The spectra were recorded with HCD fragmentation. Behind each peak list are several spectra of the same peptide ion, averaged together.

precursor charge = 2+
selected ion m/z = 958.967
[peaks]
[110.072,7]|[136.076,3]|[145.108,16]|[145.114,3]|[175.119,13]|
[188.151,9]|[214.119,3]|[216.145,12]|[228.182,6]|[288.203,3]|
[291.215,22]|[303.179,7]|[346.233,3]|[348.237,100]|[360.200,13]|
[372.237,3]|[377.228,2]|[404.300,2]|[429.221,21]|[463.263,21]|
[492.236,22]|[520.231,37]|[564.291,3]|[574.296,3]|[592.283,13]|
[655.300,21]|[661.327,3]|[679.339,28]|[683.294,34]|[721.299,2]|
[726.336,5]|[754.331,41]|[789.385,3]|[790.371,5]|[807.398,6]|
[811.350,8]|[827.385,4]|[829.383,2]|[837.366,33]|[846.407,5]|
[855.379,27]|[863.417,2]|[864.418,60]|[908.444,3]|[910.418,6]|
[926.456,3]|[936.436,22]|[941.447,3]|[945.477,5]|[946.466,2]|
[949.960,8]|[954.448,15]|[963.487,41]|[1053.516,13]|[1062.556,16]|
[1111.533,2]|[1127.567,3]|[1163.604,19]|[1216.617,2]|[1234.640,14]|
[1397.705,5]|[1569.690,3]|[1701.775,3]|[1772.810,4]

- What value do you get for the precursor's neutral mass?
  1915.919 Da, found by subtracting 1.00728 from the m/z and multiplying the difference by 2.

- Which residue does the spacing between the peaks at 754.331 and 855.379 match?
  Difference 101.048, in line with threonine (T) (residue mass 101.048).

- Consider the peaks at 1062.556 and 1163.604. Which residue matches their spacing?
  The gap comes to 101.048. The residue that fits is threonine (T), residue mass 101.048.

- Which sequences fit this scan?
  (+144.10)-ASGC(+57.02)YATVVGQSEDGK(+144.10), probability 99%

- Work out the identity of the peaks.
  immonium Y (136.076) | tag ion (145.108) | a(1) (188.151) | b(1) (216.145) | y(1) (291.215) | b(2) (303.179) | y(2) (348.237) | b(3) (360.200) | y(3) (463.263) | a(4) (492.236) | b(4) (520.231) | y(4)-H2O (574.296) | a(5) (655.300) | y(5)-H2O (661.327) | y(5) (679.339) | b(5) (683.294) | a(6) (726.336) | b(6) (754.331) | y(6)-H2O (789.385) | y(6)-NH3 (790.371) | y(6) (807.398) | a(7) (827.385) | b(7)-H2O (837.366) | y(7)-H2O (846.407) | b(7) (855.379) | y(7) (864.418) | a(8) (926.456) | b(8)-H2O (936.436) | y(8)-H2O (945.477) | y(8)-NH3 (946.466) | p-H2O^2 (949.960) | b(8) (954.448) | y(8) (963.487) | b(9) (1053.516) | y(9) (1062.556) | y(10) (1163.604) | y(11) (1234.640) | y(12) (1397.705) | b(14) (1569.690) | y(15) (1701.775)

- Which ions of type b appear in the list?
  b1, b2, b3, b4, b5, b6, b7, b8, b9 and b14.

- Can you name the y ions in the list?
  y1, y2, y3, y5, y6, y7, y8, y9, y10, y11, y12 and y15.

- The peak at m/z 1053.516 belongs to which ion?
  The ion b(9) accounts for m/z 1053.516: the first 9 residues (ASGCYATVV), charge 1+.